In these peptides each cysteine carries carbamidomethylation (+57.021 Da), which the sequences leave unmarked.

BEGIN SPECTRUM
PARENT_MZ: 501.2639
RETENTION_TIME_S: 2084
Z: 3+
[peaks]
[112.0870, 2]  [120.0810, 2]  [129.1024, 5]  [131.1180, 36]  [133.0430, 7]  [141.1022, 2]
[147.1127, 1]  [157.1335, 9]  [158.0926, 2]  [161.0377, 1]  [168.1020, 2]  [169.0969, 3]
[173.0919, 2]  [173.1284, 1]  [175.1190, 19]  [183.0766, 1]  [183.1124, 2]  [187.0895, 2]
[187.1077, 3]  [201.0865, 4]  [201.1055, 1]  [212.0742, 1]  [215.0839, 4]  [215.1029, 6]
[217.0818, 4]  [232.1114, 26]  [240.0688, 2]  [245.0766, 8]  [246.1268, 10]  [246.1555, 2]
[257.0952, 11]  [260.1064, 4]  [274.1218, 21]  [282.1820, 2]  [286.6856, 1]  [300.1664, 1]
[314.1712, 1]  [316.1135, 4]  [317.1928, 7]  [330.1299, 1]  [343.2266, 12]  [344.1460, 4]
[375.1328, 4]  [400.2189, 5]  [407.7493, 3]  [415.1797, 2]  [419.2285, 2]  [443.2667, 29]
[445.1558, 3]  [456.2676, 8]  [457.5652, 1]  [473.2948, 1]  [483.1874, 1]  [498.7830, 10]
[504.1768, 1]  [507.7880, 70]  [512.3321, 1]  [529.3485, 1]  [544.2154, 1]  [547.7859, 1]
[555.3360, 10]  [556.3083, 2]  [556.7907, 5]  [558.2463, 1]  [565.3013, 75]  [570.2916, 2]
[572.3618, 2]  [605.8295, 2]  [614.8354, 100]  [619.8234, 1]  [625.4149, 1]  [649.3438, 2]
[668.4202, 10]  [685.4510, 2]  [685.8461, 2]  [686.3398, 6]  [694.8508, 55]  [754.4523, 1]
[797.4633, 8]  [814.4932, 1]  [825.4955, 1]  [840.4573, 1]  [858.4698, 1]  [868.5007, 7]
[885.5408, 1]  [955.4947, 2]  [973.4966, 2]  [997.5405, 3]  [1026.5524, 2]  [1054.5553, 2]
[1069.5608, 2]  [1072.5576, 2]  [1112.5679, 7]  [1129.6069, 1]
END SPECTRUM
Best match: LCVDEAELVRAAR (99%)
Mods: only the fixed ones
Molecular formula: C62H108N20O21S
Calculated mass: 1500.7719 Da
Explained intensity: 82%
Backbone bonds with an ion: 12 of 12
Order taken from the database: none
Fragment ions: 112.09 [R-NH3 immonium]; 133.04 [C(cam) immonium]; 158.09 [y1-NH3]; 173.09 [int EA-CO]; 175.12 [y1]; 183.08 [int EA-H2O]; 187.11 [int VD-CO]; 201.09 [int EA]; 215.10 [int VD]; 217.08 [int DE-CO]; 232.11 [int CV-CO]; 245.08 [int DE]; 246.13 [a2]; 246.16 [y2]; 260.11 [int CV]; 274.12 [b2]; 286.69 [y5++]; 300.17 [y3-NH3]; 314.17 [int AEL]; 316.11 [int DEA]; 317.19 [y3]; 330.13 [int EAE]; 343.23 [y6++]; 344.15 [int VDE]; 375.13 [int CVD]; 407.75 [y7++]; 415.18 [int VDEA]; 443.27 [y8++]; 445.16 [int DEAE]; 456.27 [y4-NH3]; 473.29 [y4]; 498.78 [y9-H2O++]; 504.18 [int CVDE]; 507.79 [y9++]; 555.34 [y5-NH3]; 556.79 [y10-NH3++]; 565.30 [y10++]; 572.36 [y5]; 605.83 [y11-H2O++]; 614.84 [y11++]; 668.42 [y6-NH3]; 685.45 [y6]; 685.85 [y12-H2O++]; 686.34 [y12-NH3++]; 694.85 [y12++]; 797.46 [y7-NH3]; 814.49 [y7]; 868.50 [y8-NH3]; 997.54 [y9-NH3]; 1112.57 [y10-NH3]

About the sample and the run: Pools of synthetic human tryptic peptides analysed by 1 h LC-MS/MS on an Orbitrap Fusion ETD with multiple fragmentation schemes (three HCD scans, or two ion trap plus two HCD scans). Recorded for this sample: run type: standard. Fragmented using HCD. Origin: chemical peptide synthesis.